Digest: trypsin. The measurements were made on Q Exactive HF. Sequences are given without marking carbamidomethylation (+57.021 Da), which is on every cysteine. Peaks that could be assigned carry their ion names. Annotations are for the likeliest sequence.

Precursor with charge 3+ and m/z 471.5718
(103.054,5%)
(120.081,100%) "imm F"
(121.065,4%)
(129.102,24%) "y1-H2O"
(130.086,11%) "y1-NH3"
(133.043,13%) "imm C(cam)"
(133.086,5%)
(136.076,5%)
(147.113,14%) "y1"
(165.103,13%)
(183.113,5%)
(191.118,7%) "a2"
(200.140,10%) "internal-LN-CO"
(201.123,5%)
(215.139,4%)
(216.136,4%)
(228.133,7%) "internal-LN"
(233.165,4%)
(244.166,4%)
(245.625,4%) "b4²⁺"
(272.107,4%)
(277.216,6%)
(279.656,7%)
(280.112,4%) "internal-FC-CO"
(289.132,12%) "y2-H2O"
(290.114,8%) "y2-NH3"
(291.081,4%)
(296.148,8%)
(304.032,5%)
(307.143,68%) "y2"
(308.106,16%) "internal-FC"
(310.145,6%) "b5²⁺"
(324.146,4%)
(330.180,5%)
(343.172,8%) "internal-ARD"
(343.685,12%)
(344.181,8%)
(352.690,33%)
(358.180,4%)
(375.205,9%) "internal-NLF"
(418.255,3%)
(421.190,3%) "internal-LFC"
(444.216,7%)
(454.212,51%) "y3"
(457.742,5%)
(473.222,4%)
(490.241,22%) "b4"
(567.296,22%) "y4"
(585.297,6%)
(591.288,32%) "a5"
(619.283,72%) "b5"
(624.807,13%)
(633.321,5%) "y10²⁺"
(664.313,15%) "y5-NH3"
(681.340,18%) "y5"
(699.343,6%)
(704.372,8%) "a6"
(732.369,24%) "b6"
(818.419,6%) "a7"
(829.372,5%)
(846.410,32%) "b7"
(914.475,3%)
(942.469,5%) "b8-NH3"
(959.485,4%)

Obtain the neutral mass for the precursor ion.
With 1.00728 as the proton mass, (m/z − 1.00728) × 3 = 1411.694 Da.

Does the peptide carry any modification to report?
No, nothing to report.

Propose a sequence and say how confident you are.
FARDELNLFCK, confident, 99%

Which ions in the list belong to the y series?
y1, y2, y3, y4, y5 and y10.

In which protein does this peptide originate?
HrgA protein (hrgA, A0AAI8MQ74), residues 114 to 124.